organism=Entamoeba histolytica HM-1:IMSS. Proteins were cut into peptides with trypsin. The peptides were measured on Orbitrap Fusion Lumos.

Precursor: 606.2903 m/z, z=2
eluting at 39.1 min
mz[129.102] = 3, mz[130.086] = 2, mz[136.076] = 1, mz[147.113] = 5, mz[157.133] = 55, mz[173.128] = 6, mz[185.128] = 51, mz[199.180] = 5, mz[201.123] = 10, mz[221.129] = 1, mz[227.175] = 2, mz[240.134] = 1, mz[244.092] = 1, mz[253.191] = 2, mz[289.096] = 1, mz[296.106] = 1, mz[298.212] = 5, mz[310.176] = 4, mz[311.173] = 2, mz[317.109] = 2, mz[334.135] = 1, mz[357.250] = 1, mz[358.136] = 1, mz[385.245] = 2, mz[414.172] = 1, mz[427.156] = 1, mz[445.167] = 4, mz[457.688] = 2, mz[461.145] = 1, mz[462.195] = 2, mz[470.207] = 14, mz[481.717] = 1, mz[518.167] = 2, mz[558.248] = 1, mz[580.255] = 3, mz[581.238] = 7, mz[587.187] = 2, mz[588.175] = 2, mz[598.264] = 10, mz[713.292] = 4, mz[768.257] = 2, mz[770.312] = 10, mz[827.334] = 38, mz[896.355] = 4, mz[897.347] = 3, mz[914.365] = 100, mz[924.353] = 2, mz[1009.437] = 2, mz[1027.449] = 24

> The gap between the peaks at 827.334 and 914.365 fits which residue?
The separation is 87.031, consistent with serine (S) at residue mass 87.032.

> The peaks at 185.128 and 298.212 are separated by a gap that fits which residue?
The separation is 113.084, consistent with leucine or isoleucine (L/I) at residue mass 113.084.

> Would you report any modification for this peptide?
Yes, it bears carbamidomethylation on C9.

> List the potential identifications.
ALISGGDQC(cam)YK
How sure: 0.99

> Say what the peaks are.
m/z 129.102: y1-H2O
m/z 130.086: y1-NH3
m/z 136.076: Imm-Y
m/z 147.113: y1
m/z 157.133: a2
m/z 173.128: int. IS-CO
m/z 185.128: b2
m/z 199.180: int. LI-CO
m/z 201.123: int. IS
m/z 227.175: int. LI
m/z 244.092: int. DQ
m/z 289.096: int. QC(cam)
m/z 298.212: b3
m/z 310.176: y2
m/z 317.109: int. SGGD
m/z 357.250: a4
m/z 358.136: int. GGDQ
m/z 385.245: b4
m/z 414.172: y7^2
m/z 457.688: y8^2
m/z 461.145: int. GDQC(cam)
m/z 470.207: y3
m/z 580.255: y4-H2O
m/z 581.238: y4-NH3
m/z 598.264: y4
m/z 713.292: y5
m/z 770.312: y6
m/z 827.334: y7
m/z 896.355: y8-H2O
m/z 897.347: y8-NH3
m/z 914.365: y8
m/z 1009.437: y9-H2O
m/z 1027.449: y9

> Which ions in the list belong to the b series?
b2, b3 and b4.

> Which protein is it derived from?
Glycosyltransferase, putative (EHI_085980, C4M353), residues 37 to 47.

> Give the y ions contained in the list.
y1, y2, y3, y4, y5, y6, y7, y8 and y9.